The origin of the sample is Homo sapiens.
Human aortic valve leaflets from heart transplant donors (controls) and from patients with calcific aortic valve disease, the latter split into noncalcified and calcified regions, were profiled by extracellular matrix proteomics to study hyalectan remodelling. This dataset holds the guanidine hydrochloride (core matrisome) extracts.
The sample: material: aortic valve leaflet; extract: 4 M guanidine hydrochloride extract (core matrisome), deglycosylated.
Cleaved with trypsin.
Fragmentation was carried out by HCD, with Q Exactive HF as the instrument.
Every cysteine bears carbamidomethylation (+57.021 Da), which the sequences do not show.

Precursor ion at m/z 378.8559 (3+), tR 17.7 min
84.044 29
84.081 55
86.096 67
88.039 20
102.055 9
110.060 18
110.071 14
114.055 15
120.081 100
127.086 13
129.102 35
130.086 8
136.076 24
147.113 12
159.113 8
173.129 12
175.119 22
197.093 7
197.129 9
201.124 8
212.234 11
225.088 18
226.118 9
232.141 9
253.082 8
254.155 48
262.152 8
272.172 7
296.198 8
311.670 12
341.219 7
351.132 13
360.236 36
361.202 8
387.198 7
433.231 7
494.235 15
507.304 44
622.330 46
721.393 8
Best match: (+26)-QDGSVDFGRK
Probability: 85%
Modified residues: an acetaldehyde adduct on the N-terminus; Theoretical neutral mass: 1133.5465 Da; Precursor mass error: -0.6 ppm; Share of listed intensity explained: 60%; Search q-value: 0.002
Fragment ions: imm. Q-NH3 = 84.044 | imm. K-NH3 = 84.081 | imm. D = 88.039 | imm. F = 120.081 | a(1) = 127.086 | y(1)-H2O = 129.102 | y(1)-NH3 = 130.086 | y(1) = 147.113 | b(2)-NH3 = 253.082 | y(4)++ = 254.155 | y(5)++ = 311.670 | y(3) = 360.236 | y(6)++ = 361.202 | y(8)++ = 433.231 | y(4) = 507.304 | y(5) = 622.330 | y(6) = 721.393